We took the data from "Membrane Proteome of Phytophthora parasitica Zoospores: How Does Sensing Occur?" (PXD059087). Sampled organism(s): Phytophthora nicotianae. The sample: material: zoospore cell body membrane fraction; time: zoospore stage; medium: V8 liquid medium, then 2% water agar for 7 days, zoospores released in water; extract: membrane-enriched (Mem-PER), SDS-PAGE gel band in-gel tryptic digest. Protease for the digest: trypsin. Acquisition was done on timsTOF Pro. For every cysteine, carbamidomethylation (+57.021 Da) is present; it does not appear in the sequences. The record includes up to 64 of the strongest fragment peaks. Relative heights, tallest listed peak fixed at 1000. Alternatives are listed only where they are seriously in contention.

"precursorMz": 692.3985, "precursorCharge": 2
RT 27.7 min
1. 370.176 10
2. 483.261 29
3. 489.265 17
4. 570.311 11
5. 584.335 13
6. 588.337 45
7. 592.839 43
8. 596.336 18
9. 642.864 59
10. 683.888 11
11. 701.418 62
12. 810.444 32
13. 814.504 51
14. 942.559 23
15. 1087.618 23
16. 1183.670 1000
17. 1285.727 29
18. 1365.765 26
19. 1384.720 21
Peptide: VTPGSQIIVDNLK 99%
Molecular formula: C61H106N16O20; Mass error: +4.0 ppm; Explained intensity: 83%; Cleavages seen: 7 of 12; Observed mass: 1382.782 Da; Order taken from the database: P3-S5, D10-K13
Fragment matches: 1183.67 y11, 701.42 y6, 642.86 y12^2+, 814.50 y7, 588.34 y5, 942.56 y8, 489.27 y4, 683.89 precursor-NH3^2+